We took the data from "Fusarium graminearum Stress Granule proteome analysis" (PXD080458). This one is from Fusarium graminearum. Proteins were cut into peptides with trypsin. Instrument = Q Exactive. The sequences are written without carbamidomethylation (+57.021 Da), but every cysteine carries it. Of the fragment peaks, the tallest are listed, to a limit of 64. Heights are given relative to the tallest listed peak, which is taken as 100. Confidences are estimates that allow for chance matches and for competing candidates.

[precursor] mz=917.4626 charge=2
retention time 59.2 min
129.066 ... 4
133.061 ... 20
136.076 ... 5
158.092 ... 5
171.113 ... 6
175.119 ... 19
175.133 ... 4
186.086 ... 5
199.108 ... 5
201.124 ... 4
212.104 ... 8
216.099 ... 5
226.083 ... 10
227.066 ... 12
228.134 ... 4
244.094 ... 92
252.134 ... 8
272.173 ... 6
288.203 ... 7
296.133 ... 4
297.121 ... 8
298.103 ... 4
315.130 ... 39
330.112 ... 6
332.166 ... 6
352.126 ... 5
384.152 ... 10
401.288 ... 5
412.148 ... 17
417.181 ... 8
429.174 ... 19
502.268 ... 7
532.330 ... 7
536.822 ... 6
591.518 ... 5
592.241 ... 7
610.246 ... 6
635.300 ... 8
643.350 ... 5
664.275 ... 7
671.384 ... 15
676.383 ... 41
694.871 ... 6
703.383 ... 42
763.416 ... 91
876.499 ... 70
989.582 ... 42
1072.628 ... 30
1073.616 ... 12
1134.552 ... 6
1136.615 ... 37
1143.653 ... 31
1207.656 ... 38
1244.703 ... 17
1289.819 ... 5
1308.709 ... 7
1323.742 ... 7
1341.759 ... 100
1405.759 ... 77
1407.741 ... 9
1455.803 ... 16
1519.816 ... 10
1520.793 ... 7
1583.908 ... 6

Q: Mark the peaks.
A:
mz,ion
175.119,y1
288.203,y2
401.288,y3
532.330,y4
676.383,y6
763.416,y7
876.499,y8
989.582,y9
1136.615,y10
1207.656,y11
1308.709,y12
1405.759,y13
703.383,y13^2
244.094,b2
315.130,b3
429.174,b4
158.092,y1-17
1072.628,y10-64
1143.653,y11-64
1244.703,y12-64
1341.759,y13-64
671.384,y13-64^2
694.871,y13-17^2
1455.803,y14-64
226.083,b2-18
227.066,b2-17
297.121,b3-18
298.103,b3-17
412.148,b4-17
610.246,b6-17
216.099,a2
171.113,internal PT-28
186.086,internal AN
199.108,internal PT
201.124,internal LS
212.104,internal NP
332.166,internal AM[Oxidation]L
417.181,internal PTAM[Oxidation]
643.350,internal PTAM[Oxidation]LL

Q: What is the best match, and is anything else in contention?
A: DQANPTAM[Oxidation]LLSGSMLLR
Chance of being right: 0.99
Other candidates: none in contention

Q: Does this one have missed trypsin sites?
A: Count: 0.

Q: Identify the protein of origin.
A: Isocitrate dehydrogenase [NAD] subunit 1, mitochondrial (FUG_LOCUS18700, A0A2H3GY98, Gibberella zeae), residues 313 to 329.